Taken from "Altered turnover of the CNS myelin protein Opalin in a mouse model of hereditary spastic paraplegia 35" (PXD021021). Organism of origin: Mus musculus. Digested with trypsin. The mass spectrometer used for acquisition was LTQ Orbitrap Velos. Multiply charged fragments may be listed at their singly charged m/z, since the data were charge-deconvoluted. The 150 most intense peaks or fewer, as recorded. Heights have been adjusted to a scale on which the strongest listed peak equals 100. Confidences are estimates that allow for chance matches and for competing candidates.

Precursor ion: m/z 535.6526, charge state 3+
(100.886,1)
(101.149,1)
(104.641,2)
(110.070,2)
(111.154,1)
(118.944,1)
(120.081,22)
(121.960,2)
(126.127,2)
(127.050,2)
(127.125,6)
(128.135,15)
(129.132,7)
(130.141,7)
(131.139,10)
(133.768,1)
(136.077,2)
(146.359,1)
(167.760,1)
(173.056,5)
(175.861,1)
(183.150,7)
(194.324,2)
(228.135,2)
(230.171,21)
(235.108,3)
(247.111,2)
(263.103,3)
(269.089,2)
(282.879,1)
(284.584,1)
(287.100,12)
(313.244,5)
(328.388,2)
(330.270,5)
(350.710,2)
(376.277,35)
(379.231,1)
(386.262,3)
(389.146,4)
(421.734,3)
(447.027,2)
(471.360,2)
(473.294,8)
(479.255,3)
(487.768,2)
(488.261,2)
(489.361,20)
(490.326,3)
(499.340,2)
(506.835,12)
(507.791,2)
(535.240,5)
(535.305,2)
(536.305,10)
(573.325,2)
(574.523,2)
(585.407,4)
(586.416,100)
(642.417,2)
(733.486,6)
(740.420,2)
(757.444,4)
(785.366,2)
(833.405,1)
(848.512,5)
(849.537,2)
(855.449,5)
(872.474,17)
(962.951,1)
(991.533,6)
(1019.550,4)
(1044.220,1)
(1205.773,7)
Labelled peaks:
ion	m/z
y1	376.277
y2	489.361
y3	586.416
y4	733.486
y5	848.512
y6	1205.773
b2	173.056
b3	287.100
b5	757.444
b6	872.474
b7	1019.550
b3-18	269.089
b5-17	740.420
b6-17	855.449
internal NL	228.135
internal DF-28	235.108
internal DF	263.103
internal K(tmt)D	473.294
internal GNLK(tmt)	642.417
imm. F	120.081
intact tag	230.171
tag reporter	126.127
tag reporter	127.125
tag reporter	128.135
tag reporter	129.132
tag reporter	130.141
tag reporter	131.139
Best hit: DGNLK(tmt)DFPIK(tmt)
How sure: firm
Modified residues: a TMT 6/10/11-plex tag on K5 and a TMT 6/10/11-plex tag on K10
Theoretical neutral mass: 1603.9339 Da
Precursor error: +1.3 ppm
Matched intensity: 73%
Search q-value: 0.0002
Protein's organism: Mus musculus
Observed mass: 1603.936 Da
Order taken from the database: D1-G2